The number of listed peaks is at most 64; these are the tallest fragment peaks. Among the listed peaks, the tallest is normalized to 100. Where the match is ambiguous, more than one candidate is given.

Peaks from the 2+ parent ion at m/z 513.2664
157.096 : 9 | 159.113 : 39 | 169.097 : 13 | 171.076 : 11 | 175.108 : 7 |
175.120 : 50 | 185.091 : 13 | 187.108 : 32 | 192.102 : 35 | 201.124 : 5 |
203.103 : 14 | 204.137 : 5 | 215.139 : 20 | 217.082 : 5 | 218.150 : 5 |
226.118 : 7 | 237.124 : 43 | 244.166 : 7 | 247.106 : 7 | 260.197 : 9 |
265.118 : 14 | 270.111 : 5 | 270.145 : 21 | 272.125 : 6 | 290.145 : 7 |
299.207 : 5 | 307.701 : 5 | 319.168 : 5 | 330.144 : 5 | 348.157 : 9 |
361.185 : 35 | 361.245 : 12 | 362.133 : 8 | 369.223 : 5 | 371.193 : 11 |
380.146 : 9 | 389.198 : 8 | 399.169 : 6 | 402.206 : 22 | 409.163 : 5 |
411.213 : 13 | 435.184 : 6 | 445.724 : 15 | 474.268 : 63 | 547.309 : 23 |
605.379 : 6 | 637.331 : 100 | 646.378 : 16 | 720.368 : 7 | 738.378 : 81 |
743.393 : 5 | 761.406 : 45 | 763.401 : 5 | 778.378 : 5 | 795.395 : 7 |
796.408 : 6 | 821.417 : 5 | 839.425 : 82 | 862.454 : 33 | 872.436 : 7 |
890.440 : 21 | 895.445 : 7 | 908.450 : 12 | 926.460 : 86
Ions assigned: 175.120 y1; 290.145 y2; 361.185 y3; 474.268 y4; 637.331 y5; 319.168 y5²⁺; 738.378 y6; 839.425 y7; 926.460 y8; 187.108 b2; 389.198 b4; 720.368 y6-H2O; 821.417 y7-H2O; 411.213 y7-H2O²⁺; 908.450 y8-H2O; 169.097 b2-H2O; 270.145 b3-H2O; 371.193 b4-H2O; 159.113 a2; 175.108 int. TT-CO; 185.091 int. TT-H2O; 203.103 int. TT; 237.124 int. TY-CO; 247.106 int. TY-H2O; 265.118 int. TY
Likeliest peptide: VSTTYLADR - 99%
Calculated mass: 1024.5189 Da; Backbone bonds with an ion: 8 of 8; Specificity: one end was not made by the enzyme

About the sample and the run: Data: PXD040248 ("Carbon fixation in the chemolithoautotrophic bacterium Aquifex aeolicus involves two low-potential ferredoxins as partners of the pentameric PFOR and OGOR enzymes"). In terms of species, the sample is from Aquifex aeolicus. Sample conditions: strain: VF5; material: cells; medium: SME mineral medium with thiosulfate under H2/CO2; time: late exponential phase; extract: total protein extract (5% SDS), S-Trap digestion. Digestion protease: trypsin. The mass spectrometer used was Q Exactive, with HCD as the fragmentation method.